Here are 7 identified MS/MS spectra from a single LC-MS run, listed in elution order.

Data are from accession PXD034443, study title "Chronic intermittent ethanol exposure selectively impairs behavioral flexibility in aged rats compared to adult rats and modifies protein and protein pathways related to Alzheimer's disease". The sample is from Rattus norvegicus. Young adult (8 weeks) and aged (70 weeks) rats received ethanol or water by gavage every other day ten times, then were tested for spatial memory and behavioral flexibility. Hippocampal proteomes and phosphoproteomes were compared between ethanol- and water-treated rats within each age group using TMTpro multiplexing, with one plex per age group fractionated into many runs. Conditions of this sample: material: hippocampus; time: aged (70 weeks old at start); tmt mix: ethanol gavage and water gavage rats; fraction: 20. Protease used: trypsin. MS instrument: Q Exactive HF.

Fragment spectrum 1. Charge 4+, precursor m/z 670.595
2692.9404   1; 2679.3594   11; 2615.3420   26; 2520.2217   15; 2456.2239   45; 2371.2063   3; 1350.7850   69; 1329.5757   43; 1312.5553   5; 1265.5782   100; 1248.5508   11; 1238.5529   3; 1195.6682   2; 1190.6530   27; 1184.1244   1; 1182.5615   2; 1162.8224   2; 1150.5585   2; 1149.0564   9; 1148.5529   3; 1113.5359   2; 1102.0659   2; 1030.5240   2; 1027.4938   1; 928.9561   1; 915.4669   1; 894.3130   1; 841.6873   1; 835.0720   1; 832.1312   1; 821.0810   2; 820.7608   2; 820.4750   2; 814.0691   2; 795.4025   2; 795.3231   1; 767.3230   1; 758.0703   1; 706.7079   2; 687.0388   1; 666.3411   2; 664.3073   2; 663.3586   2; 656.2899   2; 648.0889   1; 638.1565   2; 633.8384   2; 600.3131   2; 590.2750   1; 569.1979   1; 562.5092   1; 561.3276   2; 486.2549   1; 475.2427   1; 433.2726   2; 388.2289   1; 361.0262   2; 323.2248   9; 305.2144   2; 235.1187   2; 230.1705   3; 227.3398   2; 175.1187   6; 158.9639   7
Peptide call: (tmtpro)-QQELK(tmtpro)DPHC(cam)RDEM(ox)AAAR
Reliability: 90%
Molecular formula: C98[13C]14H185N31[15N]4O36S2 | Precursor neutral mass: 2678.351 Da | Order not shown by the fragments: E3-D6, P7-D11, E12-M13
Assignments:
- 1265.5782: y11-CH4SO
- 1350.7850: b6
- 1329.5757: y11
- 2679.3594: prec
- 175.1187: y1
- 1312.5553: y11-NH3
- 433.2726: b1
- 656.2899: y11-H2O(2+)
- 664.3073: y6
- 561.3276: b2
- 666.3411: prec-NH3(4+)
- 305.2144: intact tag
- 600.3131: y6-CH4SO
- 795.3231: internal PHC(cam)RDE
- 388.2289: y4

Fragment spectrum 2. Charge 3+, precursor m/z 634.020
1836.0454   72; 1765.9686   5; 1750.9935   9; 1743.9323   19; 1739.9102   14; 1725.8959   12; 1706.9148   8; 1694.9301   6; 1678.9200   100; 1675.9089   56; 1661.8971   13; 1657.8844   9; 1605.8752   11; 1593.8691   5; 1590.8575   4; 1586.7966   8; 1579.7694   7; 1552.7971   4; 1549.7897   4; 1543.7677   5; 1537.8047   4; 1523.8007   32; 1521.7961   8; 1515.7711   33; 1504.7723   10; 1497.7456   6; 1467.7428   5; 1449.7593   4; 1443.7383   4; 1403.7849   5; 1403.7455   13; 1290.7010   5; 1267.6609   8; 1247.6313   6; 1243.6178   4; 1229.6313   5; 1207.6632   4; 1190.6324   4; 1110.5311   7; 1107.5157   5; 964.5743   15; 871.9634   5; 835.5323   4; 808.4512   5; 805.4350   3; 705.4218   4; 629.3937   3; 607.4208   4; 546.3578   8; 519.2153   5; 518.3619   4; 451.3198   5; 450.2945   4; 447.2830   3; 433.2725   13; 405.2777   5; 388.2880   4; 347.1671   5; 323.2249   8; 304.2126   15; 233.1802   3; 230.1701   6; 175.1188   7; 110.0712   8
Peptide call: (tmtpro)-QLM(ox)QDELDRK(tmtpro)
Reliability: 90%
Molecular formula: C68[13C]14H140N18[15N]4O26S | Protein match: Unconventional myosin-Va (Myo5a, Q9QYF3) | Precursor neutral mass: 1899.038 Da | Order not shown by the fragments: Q4-D5, L7-D8
Assignments:
- 304.2126: y2(2+)
- 964.5743: y5
- 433.2725: b1
- 546.3578: b2
- 1229.6313: b8-CH4SO
- 451.3198: y1
- 1290.7010: y8-CH4SO
- 1403.7849: y9-CH4SO
- 405.2777: a1
- 607.4208: y2
- 705.4218: y3-NH3
- 835.5323: y4
- 518.3619: a2
- 1207.6632: y7
- 1190.6324: y7-NH3
- 629.3937: b3-CH4SO

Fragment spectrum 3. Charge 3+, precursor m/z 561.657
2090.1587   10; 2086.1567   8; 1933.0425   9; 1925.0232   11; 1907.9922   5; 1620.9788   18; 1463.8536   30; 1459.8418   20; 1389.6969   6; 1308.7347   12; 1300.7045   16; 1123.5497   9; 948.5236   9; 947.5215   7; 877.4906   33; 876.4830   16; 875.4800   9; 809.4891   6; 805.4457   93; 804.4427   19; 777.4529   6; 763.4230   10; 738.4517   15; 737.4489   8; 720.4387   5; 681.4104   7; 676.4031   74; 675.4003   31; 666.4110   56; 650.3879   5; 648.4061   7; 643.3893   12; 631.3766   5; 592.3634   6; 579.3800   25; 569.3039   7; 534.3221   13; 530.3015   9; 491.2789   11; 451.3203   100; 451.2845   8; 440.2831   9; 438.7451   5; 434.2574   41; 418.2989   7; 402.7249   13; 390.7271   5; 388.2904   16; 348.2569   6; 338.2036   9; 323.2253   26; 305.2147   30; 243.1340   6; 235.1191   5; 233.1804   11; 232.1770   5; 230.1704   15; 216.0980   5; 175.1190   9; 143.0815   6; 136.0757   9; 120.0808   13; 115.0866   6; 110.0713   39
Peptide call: (tmtpro)-EQLEAAASQK(tmtpro)
Reliability: 99%
Molecular formula: C60[13C]14H125N15[15N]4O24 | Protein match: Potassium voltage-gated channel subfamily KQT member 3 (Kcnq3, O88944) | Precursor neutral mass: 1681.949 Da | Order not shown by the fragments: Q2-L3
Assignments:
- 451.3203: y1
- 666.4110: y3
- 434.2574: b1
- 675.4003: b3
- 305.2147: intact tag
- 579.3800: y2
- 804.4427: b4
- 534.3221: a2
- 875.4800: b5
- 737.4489: y4
- 648.4061: y3-H2O

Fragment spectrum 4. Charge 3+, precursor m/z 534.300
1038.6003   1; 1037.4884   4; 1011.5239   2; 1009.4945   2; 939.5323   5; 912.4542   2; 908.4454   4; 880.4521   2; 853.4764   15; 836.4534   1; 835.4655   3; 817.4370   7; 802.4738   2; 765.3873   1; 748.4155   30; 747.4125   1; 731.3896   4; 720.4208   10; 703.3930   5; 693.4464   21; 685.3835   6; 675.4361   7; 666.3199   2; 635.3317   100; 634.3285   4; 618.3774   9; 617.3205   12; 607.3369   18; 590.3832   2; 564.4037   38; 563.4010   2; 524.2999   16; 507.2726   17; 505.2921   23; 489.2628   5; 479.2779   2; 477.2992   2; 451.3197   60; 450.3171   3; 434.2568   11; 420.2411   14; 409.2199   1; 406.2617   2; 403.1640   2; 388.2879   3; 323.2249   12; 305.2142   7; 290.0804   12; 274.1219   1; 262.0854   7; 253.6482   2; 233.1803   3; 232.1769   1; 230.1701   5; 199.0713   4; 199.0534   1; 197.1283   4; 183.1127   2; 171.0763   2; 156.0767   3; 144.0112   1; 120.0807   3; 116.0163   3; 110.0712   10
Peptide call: (tmtpro)-DSQIC(cam)ELK(tmtpro)
Reliability: 99%
Molecular formula: C56[13C]14H119N13[15N]4O22S | Precursor neutral mass: 1599.878 Da | Order not shown by the fragments: none
Assignments:
- 635.3317: b3
- 451.3197: y1
- 564.4037: y2
- 748.4155: b4
- 693.4464: y3
- 607.3369: a3
- 507.2726: b2
- 853.4764: y4
- 420.2411: b1
- 617.3205: b3-H2O
- 290.0804: internal C(cam)E
- 720.4208: a4
- 262.0854: internal C(cam)E-CO
- 675.4361: y3-H2O
- 305.2142: intact tag
- 489.2628: b2-H2O
- 1037.4884: b6
- 908.4454: b5
- 731.3896: b4-NH3
- 835.4655: y4-H2O
- 403.1640: internal IC(cam)E
- 1009.4945: a6
- 479.2779: a2
- 880.4521: a5
- 836.4534: y4-NH3
- 274.1219: internal IC(cam)

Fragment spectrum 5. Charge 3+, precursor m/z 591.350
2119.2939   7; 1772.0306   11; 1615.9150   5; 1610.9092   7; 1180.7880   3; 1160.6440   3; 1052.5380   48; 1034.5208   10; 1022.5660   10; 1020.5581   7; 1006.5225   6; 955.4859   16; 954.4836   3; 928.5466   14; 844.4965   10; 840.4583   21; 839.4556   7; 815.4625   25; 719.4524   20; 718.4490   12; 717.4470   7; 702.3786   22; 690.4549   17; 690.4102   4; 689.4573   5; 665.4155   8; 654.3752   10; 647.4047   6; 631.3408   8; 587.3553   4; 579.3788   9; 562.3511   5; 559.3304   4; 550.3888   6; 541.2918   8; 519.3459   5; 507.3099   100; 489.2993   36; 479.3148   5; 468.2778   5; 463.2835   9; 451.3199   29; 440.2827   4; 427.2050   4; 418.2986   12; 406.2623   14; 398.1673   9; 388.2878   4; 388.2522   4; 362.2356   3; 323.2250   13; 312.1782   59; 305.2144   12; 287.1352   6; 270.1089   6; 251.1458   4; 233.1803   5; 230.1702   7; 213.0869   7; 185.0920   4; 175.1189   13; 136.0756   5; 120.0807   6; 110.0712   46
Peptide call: (tmtpro)-YYALLHQQK(tmtpro)
Reliability: 99%
Molecular formula: C71[13C]14H132N16[15N]4O20 | Protein match: Sodium/calcium exchanger 2 (Slc8a2, P48768) | Precursor neutral mass: 1771.028 Da | Order not shown by the fragments: H6-Q7
Assignments:
- 110.0712: Imm-H
- 451.3199: y1
- 815.4625: b4
- 702.3786: b3
- 928.5466: b5
- 305.2144: intact tag
- 1772.0306: prec
- 844.4965: y4
- 579.3788: y2
- 631.3408: b2
- 136.0756: Imm-Y
- 468.2778: b1
- 562.3511: y2-NH3
- 440.2827: a1
- 690.4102: y3-NH3

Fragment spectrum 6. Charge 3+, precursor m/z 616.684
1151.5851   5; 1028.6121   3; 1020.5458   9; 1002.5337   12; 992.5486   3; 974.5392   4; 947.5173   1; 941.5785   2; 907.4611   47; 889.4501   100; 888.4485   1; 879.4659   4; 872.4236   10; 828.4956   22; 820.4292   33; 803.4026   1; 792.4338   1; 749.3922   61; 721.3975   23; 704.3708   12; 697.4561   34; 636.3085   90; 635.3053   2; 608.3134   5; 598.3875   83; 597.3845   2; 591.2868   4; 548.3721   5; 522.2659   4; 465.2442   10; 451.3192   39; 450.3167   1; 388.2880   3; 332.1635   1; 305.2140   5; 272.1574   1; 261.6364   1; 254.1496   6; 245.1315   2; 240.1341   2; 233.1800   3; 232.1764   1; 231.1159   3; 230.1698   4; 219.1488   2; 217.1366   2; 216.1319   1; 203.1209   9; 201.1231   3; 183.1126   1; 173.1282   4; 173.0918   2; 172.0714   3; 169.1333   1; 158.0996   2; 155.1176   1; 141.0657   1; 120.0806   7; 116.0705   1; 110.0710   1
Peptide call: (tmtpro)-C(cam)GNIASIMVFK(tmtpro)
Reliability: 99%
Molecular formula: C70[13C]14H140N16[15N]4O21S2 | Protein match: Serine/threonine-protein phosphatase 6 catalytic subunit (Ppp6c, Q64620) | Precursor neutral mass: 1847.030 Da | Order not shown by the fragments: none
Assignments:
- 889.4501: b6-H2O
- 636.3085: b3
- 598.3875: y2
- 749.3922: b4
- 907.4611: b6
- 451.3192: y1
- 697.4561: y3
- 820.4292: b5
- 721.3975: a4
- 828.4956: y4
- 1002.5337: b7-H2O
- 465.2442: b1
- 1020.5458: b7
- 203.1209: internal MV-CO
- 120.0806: Imm-F
- 254.1496: internal IAS-H2O
- 1151.5851: b8
- 608.3134: a3
- 305.2140: intact tag
- 522.2659: b2
- 173.1282: internal SI-CO
- 879.4659: a6
- 1028.6121: y6
- 201.1231: internal SI
- 172.0714: internal GN
- 992.5486: a7
- 231.1159: internal MV
- 217.1366: internal IM-CO
- 941.5785: y5
- 245.1315: internal IM
- 792.4338: a5
- 332.1635: internal SIM
- 803.4026: b5-NH3
- 183.1126: internal SI-H2O
- 272.1574: internal IAS

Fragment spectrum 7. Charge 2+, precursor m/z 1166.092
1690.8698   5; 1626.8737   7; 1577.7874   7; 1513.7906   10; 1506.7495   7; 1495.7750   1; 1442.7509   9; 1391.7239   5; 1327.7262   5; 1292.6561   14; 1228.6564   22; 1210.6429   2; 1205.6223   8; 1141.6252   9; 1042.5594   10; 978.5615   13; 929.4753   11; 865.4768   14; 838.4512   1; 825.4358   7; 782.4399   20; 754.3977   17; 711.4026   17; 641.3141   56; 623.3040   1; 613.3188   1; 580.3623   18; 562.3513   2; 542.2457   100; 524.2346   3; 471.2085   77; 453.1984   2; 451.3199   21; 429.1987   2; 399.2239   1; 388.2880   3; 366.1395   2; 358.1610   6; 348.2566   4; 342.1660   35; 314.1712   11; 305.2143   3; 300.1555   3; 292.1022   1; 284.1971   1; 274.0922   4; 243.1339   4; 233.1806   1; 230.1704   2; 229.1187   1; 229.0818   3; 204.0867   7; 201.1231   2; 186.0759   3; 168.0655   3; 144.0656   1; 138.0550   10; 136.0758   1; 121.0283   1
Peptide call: (ac)-ADLEAVLADVSYLM(ox)AMEK(tmtpro)
Reliability: 99%
Molecular formula: C96[13C]7H168N20[15N]2O34S2 | Precursor neutral mass: 2330.169 Da | Order not shown by the fragments: A1-D2
Assignments:
- 542.2457: b5
- 471.2085: b4
- 641.3141: b6
- 342.1660: b3
- 1228.6564: y8-CH4SO
- 451.3199: y1
- 782.4399: y4
- 580.3623: y2
- 711.4026: y3
- 754.3977: b7
- 1292.6561: y8
- 865.4768: y5-CH4SO
- 978.5615: y6-CH4SO
- 929.4753: y5
- 314.1712: a3
- 1513.7906: y11-CH4SO
- 1042.5594: y6
- 1141.6252: y7-CH4SO
- 1442.7509: y10-CH4SO
- 1205.6223: y7
- 1577.7874: y11
- 1626.8737: y12-CH4SO
- 1506.7495: y10
- 825.4358: b8
- 358.1610: internal DLE
- 1327.7262: y9-CH4SO
- 1690.8698: y12
- 1391.7239: y9
- 243.1339: internal LE
- 229.0818: b2
- 305.2143: intact tag
- 300.1555: internal EAV
- 524.2346: b5-H2O
- 562.3513: y2-H2O
- 453.1984: b4-H2O
- 429.1987: internal DLEA
- 201.1231: internal DL-CO
- 399.2239: internal VLAD
- 623.3040: b6-H2O
- 136.0758: Imm-Y
- 229.1187: internal DL
- 284.1971: internal AVL
- 613.3188: a6